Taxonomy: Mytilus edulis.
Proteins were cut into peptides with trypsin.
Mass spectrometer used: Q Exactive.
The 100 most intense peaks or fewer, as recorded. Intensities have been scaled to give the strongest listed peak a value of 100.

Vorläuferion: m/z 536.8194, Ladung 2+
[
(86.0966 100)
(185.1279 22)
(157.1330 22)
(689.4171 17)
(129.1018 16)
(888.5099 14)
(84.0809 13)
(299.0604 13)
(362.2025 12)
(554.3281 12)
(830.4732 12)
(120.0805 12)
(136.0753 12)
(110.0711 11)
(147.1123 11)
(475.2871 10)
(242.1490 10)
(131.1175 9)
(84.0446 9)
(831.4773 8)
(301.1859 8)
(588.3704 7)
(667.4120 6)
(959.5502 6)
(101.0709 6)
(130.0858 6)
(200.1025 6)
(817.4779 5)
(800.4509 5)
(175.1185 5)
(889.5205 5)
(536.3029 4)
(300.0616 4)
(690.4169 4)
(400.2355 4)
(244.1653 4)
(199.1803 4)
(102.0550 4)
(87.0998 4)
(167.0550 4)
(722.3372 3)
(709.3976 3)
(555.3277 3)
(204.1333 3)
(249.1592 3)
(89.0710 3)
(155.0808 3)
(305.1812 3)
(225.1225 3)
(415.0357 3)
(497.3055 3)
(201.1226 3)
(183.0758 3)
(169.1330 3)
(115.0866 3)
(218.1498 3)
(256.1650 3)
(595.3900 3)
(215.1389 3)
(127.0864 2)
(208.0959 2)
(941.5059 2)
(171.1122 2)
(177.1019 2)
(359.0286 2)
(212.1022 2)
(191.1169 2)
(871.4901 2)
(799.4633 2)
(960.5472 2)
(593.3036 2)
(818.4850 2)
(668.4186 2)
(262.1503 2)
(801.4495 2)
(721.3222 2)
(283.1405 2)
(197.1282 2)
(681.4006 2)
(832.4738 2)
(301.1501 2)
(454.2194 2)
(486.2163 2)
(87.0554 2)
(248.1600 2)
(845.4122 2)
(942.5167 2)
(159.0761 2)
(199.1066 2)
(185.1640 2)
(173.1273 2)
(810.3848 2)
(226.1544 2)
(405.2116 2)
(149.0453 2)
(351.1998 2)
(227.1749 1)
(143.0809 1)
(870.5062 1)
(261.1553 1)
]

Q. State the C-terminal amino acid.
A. K, lysine.

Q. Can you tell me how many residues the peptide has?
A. 11 residues long.

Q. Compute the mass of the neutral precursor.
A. 1071.624 Da; that is (m/z − 1.00728) times 2.

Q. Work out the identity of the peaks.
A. 147.1123 [y1 +K], 218.1498 [y2 +A], 305.1812 [y3 +S], 362.2025 [y4 +G], 475.2871 [y5 +L], 588.3704 [y6 +L], 689.4171 [y7 +T], 817.4779 [y8 +Q], 888.5099 [y9 +A], 959.5502 [y10 +A], 185.1279 [b2 +LA], 256.1650 [b3 +A], 129.1018 [y1-H2O], 130.0858 [y1-NH3], 201.1226 [y2-NH3], 799.4633 [y8-H2O], 800.4509 [y8-NH3], 400.2355 [y8-H2O(2+)], 870.5062 [y9-H2O], 871.4901 [y9-NH3], 157.1330 [a2], 115.0866 [internal AA-CO], 143.0809 [internal AA], 159.0761 [internal SA], 171.1122 [internal LG], 197.1282 [internal TL-H2O], 199.1803 [internal LL-CO], 200.1025 [internal AQ], 215.1389 [internal TL], 227.1749 [internal LL], 283.1405 [internal AQT-H2O], 301.1501 [internal AQT], 84.0446 [immonium Q-NH3], 84.0809 [immonium K-NH3], 86.0966 [immonium L/I], 101.0709 [immonium Q], 87.0998 [immonium L/I M+1], 690.4169 [y7 M+1], 801.4495 [y8-NH3 M+1], 818.4850 [y8 M+1], 889.5205 [y9 M+1], 960.5472 [y10 M+1]

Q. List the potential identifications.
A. LAAQTLLGSAK
P(correct): 99%
Runners-up: none

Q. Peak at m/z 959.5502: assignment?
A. The ion at m/z 959.5502 is y10, corresponding to the last 10 residues (AAQTLLGSAK), charge 1+.

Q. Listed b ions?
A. b2 and b3.

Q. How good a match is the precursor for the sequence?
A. From the calculated m/z, 536.8217, an error of -4.2 ppm follows.